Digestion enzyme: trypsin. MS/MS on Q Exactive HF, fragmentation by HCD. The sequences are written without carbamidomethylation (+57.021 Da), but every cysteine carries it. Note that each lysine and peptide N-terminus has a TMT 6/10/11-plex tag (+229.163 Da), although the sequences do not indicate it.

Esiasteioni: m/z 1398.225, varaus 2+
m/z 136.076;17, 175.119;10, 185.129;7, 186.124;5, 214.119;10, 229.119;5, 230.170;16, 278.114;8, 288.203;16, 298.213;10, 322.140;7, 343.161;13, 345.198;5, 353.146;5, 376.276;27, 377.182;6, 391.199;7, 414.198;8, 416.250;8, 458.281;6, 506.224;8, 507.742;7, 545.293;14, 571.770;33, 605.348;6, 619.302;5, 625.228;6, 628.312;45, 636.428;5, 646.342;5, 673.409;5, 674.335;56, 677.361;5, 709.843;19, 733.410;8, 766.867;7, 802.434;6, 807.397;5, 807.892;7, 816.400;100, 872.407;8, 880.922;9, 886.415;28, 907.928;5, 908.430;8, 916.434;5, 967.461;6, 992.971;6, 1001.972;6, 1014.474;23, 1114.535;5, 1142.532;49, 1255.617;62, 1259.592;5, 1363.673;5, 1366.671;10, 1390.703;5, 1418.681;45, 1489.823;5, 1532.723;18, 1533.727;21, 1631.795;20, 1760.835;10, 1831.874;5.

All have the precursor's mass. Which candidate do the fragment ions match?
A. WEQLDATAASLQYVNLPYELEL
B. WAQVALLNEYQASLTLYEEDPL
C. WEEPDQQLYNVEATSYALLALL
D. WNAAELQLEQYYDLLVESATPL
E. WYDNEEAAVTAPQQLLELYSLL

Selected: C, WEEPDQQLYNVEATSYALLALL. Matching b and y ions: 2 for A, 1 for B, 12 for C, 1 for D and 1 for E.

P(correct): 99%
Peaks accounted for:
1255.617 b8
674.335 b3
1142.532 b7
1418.681 b9
886.415 b5
1014.474 b6
1533.727 b10 isotope
1631.795 b11
1532.723 b10
136.076 imm. Y
230.170 cleaved tag
545.293 b2
343.161 internal-NVE
298.213 y3-H2O
1760.835 b12
506.224 internal-YNVE
414.198 internal-NVEA
416.250 b1
322.140 internal-SYA
391.199 internal-LYN
377.182 internal-YNV
1114.535 a7
1831.874 b13
646.342 a3